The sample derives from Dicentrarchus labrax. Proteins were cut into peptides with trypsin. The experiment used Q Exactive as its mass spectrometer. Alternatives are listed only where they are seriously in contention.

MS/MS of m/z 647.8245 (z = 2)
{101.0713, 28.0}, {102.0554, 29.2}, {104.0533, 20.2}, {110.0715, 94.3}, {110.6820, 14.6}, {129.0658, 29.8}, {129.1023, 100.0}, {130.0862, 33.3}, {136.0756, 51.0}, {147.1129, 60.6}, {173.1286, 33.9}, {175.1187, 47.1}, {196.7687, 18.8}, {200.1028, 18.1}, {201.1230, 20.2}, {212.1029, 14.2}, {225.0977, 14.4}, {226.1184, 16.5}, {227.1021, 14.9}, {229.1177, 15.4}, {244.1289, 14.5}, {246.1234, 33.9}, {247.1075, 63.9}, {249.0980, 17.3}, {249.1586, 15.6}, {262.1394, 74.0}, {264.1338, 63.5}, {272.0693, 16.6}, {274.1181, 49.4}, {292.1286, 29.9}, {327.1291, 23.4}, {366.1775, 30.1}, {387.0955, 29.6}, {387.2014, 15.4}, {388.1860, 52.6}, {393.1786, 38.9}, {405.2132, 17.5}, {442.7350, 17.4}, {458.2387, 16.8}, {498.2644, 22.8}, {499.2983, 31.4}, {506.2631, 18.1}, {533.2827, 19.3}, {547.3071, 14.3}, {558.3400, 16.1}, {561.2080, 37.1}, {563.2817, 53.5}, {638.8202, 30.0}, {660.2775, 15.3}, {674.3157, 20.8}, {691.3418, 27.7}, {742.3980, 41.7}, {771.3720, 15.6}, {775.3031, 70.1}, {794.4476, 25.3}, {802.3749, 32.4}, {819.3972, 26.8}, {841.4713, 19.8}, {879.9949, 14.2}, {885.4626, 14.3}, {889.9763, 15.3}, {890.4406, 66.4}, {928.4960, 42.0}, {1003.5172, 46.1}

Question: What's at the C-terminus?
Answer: Residue: lysine (K).

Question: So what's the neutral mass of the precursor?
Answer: Result 1293.634 Da; calc: (m/z − 1.00728) × 2.

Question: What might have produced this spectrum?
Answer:
#1 QYLAQQGIMDK [confident]

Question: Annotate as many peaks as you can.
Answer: 147.11 (y1) | 262.14 (y2) | 393.18 (y3) | 506.26 (y4) | 563.28 (y5) | 691.34 (y6) | 819.40 (y7) | 890.44 (y8) | 1003.52 (y9) | 292.13 (b2) | 405.21 (b3) | 129.10 (y1-H2O) | 130.09 (y1-NH3) | 244.13 (y2-H2O) | 674.32 (y6-NH3) | 802.37 (y7-NH3) | 274.12 (b2-H2O) | 387.20 (b3-H2O) | 388.19 (b3-NH3) | 458.24 (b4-H2O) | 771.37 (b7-H2O) | 101.07 (a1) | 264.13 (a2) | 638.82 (precursor-H2O(2+)) | 200.10 (internal AQ) | 104.05 (M immonium) | 136.08 (Y immonium)

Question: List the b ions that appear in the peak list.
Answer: b2 and b3.

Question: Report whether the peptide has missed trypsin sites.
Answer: None.

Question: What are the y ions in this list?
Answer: y1, y2, y3, y4, y5, y6, y7, y8 and y9.

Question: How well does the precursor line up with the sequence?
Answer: The calculated m/z is 647.8266, so the error is -3.3 ppm.